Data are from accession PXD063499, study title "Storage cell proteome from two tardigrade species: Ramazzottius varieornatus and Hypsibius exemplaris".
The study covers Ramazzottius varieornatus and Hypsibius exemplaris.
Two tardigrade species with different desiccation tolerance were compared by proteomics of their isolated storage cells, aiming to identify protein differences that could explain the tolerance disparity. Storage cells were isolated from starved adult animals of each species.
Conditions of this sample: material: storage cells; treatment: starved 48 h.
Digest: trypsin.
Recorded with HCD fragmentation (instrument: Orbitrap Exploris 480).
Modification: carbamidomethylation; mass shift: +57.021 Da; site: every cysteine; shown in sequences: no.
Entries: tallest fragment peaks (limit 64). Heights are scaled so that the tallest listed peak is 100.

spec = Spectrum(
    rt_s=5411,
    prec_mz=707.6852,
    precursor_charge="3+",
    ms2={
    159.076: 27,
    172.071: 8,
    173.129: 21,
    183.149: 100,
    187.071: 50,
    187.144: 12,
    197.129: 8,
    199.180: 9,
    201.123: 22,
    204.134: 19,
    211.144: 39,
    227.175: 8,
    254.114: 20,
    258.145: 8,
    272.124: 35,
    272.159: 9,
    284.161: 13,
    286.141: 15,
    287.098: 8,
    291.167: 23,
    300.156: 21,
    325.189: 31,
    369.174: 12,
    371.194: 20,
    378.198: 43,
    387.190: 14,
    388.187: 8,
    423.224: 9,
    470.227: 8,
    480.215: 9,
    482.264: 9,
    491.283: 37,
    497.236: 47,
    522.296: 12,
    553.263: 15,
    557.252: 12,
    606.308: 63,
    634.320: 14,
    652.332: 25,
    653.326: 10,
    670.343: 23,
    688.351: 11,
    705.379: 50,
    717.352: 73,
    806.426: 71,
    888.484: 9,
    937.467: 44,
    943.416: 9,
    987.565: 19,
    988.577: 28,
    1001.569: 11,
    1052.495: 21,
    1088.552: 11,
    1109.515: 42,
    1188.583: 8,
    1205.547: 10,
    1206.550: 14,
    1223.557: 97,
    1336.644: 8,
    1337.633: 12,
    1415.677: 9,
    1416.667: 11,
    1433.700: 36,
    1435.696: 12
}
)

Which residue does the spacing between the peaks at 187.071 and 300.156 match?
The gap is 113.085, which matches leucine or isoleucine (L/I), residue mass 113.084.

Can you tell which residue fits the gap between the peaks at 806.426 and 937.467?
A gap of 131.041 fits methionine (M), residue mass 131.040.

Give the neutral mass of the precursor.
Result 2120.034 Da; calc: (m/z − 1.00728) × 3.

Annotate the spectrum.
159.076 a2
172.071 internal NG
173.129 internal IS-CO
183.149 internal PI-CO
187.071 b2
197.129 internal VP
201.123 internal IS
204.134 y2
211.144 internal PI
272.159 a3
287.098 internal NGD
291.167 y3
300.156 b3
325.189 internal PIN
369.174 b4-H2O
378.198 y4
387.190 b4
470.227 b5-H2O
491.283 y5
497.236 internal PINGD
606.308 y6
670.343 b7-H2O
688.351 b7
705.379 y7
717.352 y14²⁺
806.426 y8
937.467 y9
1052.495 y10
1109.515 y11
1205.547 y12-H2O
1206.550 y12-H2O+i
1223.557 y12
1336.644 y13
1415.677 y14-H2O
1416.667 b14
1433.700 y14

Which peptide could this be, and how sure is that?
GEISTTVPINGDMTVDLSSGK (secure, 99%)

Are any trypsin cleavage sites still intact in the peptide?
Missed sites: 0.

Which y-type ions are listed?
y2, y3, y4, y5, y6, y7, y8, y9, y10, y11, y12, y13 and y14.

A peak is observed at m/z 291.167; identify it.
m/z 291.167: y3, the last 3 residues (SGK), charge 1+.

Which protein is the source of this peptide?
Vitellogenin (RvY_01318-1, A0A1D1UN12, Ramazzottius varieornatus), residues 1013 to 1033.